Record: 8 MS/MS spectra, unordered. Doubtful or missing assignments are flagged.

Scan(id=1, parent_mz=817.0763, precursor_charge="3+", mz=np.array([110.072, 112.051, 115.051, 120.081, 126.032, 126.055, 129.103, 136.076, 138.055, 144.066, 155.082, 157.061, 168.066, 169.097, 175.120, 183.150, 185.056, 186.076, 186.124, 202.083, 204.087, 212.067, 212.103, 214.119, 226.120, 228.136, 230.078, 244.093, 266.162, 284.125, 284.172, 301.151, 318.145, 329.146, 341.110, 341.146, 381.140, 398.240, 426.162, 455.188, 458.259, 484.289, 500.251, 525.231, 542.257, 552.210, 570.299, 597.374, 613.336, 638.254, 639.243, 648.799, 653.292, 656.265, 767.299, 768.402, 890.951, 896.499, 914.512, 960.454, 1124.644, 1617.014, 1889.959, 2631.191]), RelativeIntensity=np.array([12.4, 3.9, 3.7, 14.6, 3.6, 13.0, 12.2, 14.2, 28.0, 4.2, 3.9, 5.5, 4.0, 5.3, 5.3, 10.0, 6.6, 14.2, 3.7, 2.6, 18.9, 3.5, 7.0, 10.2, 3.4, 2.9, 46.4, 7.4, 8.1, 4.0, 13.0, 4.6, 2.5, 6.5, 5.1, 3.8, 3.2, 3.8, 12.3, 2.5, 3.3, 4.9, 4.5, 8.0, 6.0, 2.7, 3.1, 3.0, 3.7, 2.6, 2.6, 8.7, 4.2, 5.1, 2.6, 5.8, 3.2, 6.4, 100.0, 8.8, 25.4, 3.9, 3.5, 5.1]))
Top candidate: NN[Deamidated]VNVQPNENNSPIPGYLSLHK [75%]; N[Deamidated]NVNVQPNENNSPIPGYLSLHK [10%]
Localization is not certain.
Measured neutral mass: 2448.207 Da
Fragment ions (best match): 110.072 -> H immonium, 129.103 -> y1-H2O, 136.076 -> Y immonium, 155.082 -> int PG, 186.124 -> int VN-CO, 202.083 -> a2, 212.067 -> b2-H2O, 212.103 -> int PN, 214.119 -> int VN, 226.120 -> int QP, 228.136 -> int VQ, 230.078 -> b2, 244.093 -> int NE, 266.162 -> y2-H2O, 284.172 -> y2, 301.151 -> a3, 318.145 -> int PGY, 329.146 -> b3, 341.146 -> int PNE, 426.162 -> b4-NH3, 455.188 -> int PNEN, 484.289 -> y4, 525.231 -> b5-NH3, 542.257 -> b5, 597.374 -> y5, 653.292 -> b6-NH3, 656.265 -> int PNENNS, 896.499 -> y8-H2O, 914.512 -> y8, 1124.644 -> y10, 1889.959 -> y17-H2O

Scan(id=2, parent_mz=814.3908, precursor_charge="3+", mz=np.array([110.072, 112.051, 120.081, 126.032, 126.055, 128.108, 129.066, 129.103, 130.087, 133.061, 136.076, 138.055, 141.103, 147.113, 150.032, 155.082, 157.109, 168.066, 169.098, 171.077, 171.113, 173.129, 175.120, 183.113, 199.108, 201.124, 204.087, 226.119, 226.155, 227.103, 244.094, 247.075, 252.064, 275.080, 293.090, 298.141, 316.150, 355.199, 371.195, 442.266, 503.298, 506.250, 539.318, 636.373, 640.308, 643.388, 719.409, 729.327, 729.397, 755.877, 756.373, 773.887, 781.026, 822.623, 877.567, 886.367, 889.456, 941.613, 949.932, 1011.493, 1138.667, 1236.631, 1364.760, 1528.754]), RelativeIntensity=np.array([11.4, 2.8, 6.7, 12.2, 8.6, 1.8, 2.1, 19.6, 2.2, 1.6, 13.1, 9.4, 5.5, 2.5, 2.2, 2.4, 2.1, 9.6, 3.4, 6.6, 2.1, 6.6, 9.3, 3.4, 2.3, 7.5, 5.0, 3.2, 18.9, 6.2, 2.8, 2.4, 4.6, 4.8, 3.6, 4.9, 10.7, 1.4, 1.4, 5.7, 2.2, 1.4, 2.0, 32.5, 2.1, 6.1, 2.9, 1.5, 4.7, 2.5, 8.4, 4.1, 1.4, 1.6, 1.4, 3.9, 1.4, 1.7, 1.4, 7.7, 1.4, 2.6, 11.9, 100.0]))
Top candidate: VTDMMETGIPEPKPPT[Phospho]PPPPTK with an M+1 precursor [90%]
Elemental formula: C105H171N24O36PS2
Source protein: C2 domain-containing protein (A0A913WYJ7)
Position in protein: 209-230
Measured neutral mass: 2440.151 Da (M+1 peak)
Fragment ions: 129.103 -> y1-H2O, 130.087 -> y1-NH3, 147.113 -> y1, 173.129 -> a2, 183.113 -> b2-H2O, 201.124 -> b2, 298.141 -> b3-H2O, 316.150 -> b3, 355.199 -> int EPK, 442.266 -> y4, 506.250 -> y9^2, 539.318 -> y5, 636.373 -> y6, 719.409 -> y7-H3PO4, 1011.493 -> y9, 1138.667 -> y11-H3PO4, 1236.631 -> y11, 1364.760 -> y13-H3PO4

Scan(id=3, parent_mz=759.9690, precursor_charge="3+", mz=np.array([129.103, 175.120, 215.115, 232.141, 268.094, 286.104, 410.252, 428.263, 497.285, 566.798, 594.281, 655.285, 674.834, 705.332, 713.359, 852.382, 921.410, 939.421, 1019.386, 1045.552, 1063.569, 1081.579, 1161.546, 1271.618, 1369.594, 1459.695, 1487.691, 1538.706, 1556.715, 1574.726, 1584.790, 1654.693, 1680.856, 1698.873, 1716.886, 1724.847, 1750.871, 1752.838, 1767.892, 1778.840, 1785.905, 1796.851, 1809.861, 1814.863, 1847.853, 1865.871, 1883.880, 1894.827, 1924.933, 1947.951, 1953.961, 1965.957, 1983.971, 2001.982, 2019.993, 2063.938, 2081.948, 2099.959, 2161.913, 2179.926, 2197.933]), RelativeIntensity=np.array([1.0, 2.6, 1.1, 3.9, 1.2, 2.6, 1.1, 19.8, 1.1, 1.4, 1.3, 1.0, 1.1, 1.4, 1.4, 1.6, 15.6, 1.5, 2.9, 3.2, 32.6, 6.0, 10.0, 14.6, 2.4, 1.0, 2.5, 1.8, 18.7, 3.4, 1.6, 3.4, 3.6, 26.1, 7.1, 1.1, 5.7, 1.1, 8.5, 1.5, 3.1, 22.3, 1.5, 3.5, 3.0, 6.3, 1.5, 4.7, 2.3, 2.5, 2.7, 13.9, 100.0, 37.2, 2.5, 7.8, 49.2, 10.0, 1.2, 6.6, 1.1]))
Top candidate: S[Phospho]ESPPRSES[Phospho]PPRSES[Phospho]PVGR [65%]; SES[Phospho]PPRSES[Phospho]PPRSES[Phospho]PVGR [20%]; another sequence or form [15%]
Localization is not certain.
Measured neutral mass: 2276.885 Da
Fragment ions (best match): 175.120 -> y1, 215.115 -> y2-NH3, 232.141 -> y2, 286.104 -> b3-H3PO4, 410.252 -> y4-H2O, 428.263 -> y4, 497.285 -> y5-H3PO4, 713.359 -> y7-H3PO4, 852.382 -> b8-H3PO4, 1019.386 -> b9-H3PO4, 1063.569 -> y10-H3PO4, 1161.546 -> y10, 1369.594 -> b12-H3PO4, 1796.851 -> y16-H3PO4, 1883.880 -> y17-H3PO4, 1894.827 -> y16

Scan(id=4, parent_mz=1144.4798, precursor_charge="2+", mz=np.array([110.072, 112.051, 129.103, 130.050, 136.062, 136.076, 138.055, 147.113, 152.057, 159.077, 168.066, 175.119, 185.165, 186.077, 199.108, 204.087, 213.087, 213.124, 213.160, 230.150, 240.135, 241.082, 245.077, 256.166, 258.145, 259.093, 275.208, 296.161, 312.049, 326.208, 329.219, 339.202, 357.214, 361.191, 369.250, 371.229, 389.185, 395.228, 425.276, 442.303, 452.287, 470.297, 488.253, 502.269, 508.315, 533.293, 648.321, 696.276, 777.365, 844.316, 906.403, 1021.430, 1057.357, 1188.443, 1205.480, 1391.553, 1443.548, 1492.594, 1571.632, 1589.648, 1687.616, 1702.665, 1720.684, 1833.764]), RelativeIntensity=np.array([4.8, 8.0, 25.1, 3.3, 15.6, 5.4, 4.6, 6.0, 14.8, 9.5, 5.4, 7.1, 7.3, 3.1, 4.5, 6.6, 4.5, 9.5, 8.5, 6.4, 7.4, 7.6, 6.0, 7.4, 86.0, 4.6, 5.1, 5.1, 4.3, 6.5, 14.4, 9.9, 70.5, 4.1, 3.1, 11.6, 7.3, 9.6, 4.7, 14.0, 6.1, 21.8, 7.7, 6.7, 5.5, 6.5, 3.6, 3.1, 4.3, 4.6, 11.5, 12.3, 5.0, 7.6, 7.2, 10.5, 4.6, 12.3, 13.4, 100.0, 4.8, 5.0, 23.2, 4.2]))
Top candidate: TGVVIMPTGES[Phospho]DDEEDEEKK [98%]
Elemental formula: C90H147N22O43PS
Precursor error: -0.0 ppm
Source protein: PRKC apoptosis WT1 regulator protein (A0A913XDH6)
Position in protein: 131-150
Measured neutral mass: 2286.945 Da
Fragment ions: 129.103 -> y1-H2O, 147.113 -> y1, 159.077 -> b2, 185.165 -> int VI-CO, 199.108 -> int PT, 213.160 -> int VI, 230.150 -> a3, 240.135 -> b3-H2O, 241.082 -> int EE-H2O, 245.077 -> int DE, 256.166 -> int GVV, 258.145 -> b3, 259.093 -> int EE, 275.208 -> y2, 329.219 -> a4, 339.202 -> b4-H2O, 357.214 -> b4, 369.250 -> int GVVI, 442.303 -> a5, 452.287 -> b5-H2O, 470.297 -> b5, 533.293 -> y4, 648.321 -> y5, 696.276 -> y12-H3PO4^2, 777.365 -> y6, 844.316 -> y14^2, 906.403 -> y7, 1021.430 -> y8, 1205.480 -> y10-H3PO4, 1391.553 -> y12-H3PO4, 1492.594 -> y13-H3PO4, 1589.648 -> y14-H3PO4, 1687.616 -> y14, 1720.684 -> y15-H3PO4, 1833.764 -> y16-H3PO4

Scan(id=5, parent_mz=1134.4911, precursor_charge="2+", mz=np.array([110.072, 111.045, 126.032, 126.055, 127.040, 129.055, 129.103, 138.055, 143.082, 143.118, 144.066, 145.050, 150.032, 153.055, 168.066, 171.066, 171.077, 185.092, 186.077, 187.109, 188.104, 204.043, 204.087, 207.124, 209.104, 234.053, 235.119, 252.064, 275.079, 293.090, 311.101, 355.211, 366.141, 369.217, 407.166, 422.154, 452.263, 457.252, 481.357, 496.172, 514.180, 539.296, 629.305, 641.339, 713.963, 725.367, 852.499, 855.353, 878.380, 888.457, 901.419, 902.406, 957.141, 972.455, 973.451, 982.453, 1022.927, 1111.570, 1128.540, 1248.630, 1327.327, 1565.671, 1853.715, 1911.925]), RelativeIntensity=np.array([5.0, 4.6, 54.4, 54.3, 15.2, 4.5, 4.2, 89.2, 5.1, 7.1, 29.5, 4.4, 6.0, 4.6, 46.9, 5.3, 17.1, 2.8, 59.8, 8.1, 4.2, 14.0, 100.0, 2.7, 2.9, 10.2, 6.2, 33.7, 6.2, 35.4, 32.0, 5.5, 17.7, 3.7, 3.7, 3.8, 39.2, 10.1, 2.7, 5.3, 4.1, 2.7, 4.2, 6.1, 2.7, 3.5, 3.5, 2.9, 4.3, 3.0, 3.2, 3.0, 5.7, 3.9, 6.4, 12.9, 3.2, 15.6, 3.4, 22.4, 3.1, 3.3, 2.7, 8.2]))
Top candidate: T[Phospho]SSSSSDSSLHSGDSLLSPHAK with an M+1 precursor [60%]; TS[Phospho]SSSSDSSLHSGDSLLSPHAK with an M+1 precursor [25%]; another sequence or form [15%]
Localization is not certain.
Measured neutral mass: 2266.968 Da (M+1 peak)
Fragment ions (best match): 110.072 -> H immonium, 129.103 -> y1-H2O, 171.077 -> b2-H3PO4, 355.211 -> y3, 452.263 -> y4, 539.296 -> y5, 852.499 -> y8, 1111.570 -> y11, 1248.630 -> y12, 1911.925 -> y19

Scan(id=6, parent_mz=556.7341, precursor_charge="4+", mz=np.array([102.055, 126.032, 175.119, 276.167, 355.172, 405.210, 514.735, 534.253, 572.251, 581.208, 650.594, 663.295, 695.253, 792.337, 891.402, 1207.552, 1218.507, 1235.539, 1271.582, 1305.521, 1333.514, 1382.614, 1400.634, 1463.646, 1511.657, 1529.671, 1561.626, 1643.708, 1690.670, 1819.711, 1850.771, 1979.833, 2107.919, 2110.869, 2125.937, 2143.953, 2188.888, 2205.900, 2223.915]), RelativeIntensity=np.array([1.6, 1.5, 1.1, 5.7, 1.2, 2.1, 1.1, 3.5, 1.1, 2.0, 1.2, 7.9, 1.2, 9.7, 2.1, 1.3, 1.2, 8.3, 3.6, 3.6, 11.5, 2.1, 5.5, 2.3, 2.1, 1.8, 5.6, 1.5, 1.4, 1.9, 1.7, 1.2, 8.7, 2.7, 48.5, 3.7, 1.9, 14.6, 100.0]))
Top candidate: RS[Phospho]EQNEEKN[Deamidated]HVEEEETR [90%]
Elemental formula: C84H135N28O41P
Precursor error: -0.2 ppm
Measured neutral mass: 2222.907 Da
Fragment ions: 102.055 -> E immonium, 175.119 -> y1, 276.167 -> y2, 355.172 -> b3-H3PO4, 405.210 -> y3, 514.735 -> y8^2, 534.253 -> y4, 572.251 -> y9^2, 581.208 -> b4, 663.295 -> y5, 695.253 -> b5, 792.337 -> y6, 891.402 -> y7, 1235.539 -> b10-H3PO4, 1271.582 -> y10, 1305.521 -> a10, 1333.514 -> b10, 1382.614 -> y11-H2O, 1400.634 -> y11, 1463.646 -> b12-H3PO4, 1511.657 -> y12-H2O, 1529.671 -> y12, 1561.626 -> b12, 1643.708 -> y13, 1690.670 -> b13, 1819.711 -> b14, 1850.771 -> b15-H3PO4, 2223.915 -> parent

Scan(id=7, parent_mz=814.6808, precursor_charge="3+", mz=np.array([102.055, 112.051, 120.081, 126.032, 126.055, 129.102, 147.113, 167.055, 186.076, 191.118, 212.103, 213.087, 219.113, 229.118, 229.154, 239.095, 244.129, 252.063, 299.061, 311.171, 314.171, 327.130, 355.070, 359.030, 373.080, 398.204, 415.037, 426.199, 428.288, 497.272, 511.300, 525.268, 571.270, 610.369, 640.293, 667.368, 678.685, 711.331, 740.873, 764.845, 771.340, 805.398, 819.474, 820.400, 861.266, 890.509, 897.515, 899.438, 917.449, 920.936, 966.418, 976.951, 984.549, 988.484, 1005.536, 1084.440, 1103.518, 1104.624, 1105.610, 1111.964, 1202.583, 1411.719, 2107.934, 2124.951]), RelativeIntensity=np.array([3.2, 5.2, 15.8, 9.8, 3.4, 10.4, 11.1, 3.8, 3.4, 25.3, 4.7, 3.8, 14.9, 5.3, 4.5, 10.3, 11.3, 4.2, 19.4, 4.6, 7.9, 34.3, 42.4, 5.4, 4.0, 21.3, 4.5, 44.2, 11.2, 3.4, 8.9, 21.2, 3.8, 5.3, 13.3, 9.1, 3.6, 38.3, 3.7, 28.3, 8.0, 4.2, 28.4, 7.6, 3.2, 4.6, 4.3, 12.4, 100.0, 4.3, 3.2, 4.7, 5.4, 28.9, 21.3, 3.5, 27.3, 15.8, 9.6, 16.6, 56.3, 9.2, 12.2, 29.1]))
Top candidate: AFGDNDNES[Phospho]PENSSSSIVHNIK with an M+1 precursor [85%]; another sequence or form [15%]
Elemental formula: C97H150N29O43P
Source protein: Uncharacterized protein (A0A913YKL8)
Position in protein: 442-463
Measured neutral mass: 2441.021 Da (M+1 peak)
Fragment ions: 102.055 -> E immonium, 120.081 -> F immonium, 129.102 -> y1-H2O, 147.113 -> y1, 191.118 -> a2, 219.113 -> b2, 511.300 -> y4, 610.369 -> y5, 740.873 -> y14-H3PO4^2, 805.398 -> y15-H3PO4^2, 897.515 -> y8, 976.951 -> y18-H3PO4^2, 984.549 -> y9, 1111.964 -> y20^2, 1411.719 -> y13, 2124.951 -> y20-H3PO4

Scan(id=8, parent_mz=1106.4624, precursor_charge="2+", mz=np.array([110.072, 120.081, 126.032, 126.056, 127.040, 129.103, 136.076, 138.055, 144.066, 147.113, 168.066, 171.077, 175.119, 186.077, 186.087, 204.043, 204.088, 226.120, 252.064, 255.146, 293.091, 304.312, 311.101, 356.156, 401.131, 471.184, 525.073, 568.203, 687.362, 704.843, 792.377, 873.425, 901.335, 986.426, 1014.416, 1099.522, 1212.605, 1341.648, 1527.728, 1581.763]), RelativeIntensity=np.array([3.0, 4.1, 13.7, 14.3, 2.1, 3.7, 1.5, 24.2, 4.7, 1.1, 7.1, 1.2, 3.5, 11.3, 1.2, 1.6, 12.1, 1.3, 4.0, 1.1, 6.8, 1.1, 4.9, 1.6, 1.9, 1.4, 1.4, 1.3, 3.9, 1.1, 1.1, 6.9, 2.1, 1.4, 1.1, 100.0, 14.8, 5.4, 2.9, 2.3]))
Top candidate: ANS[Phospho]TDDWEIPEGEVQMGPR with an M+1 precursor [50%]; ANST[Phospho]DDWEIPEGEVQMGPR with an M+1 precursor [50%]
Localization is not certain.
Source protein: non-specific serine/threonine protein kinase (A0A913YHX8)
Position in protein: 484-502
Measured neutral mass: 2210.910 Da (M+1 peak)
Fragment ions (best match): 175.119 -> y1, 186.087 -> b2, 255.146 -> y2-NH3, 356.156 -> b4-H3PO4, 471.184 -> b5-H3PO4, 687.362 -> y6, 873.425 -> y8, 901.335 -> b8-H3PO4, 1014.416 -> b9-H3PO4, 1099.522 -> y10, 1212.605 -> y11, 1341.648 -> y12, 1527.728 -> y13

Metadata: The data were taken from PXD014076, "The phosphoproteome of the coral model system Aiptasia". The sample originates from Exaiptasia diaphana. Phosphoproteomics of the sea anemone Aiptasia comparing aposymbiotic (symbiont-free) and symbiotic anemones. enzyme=trypsin. The peak lists were processed by MaxQuant, which moves fragments of known charge to their 1+ m/z.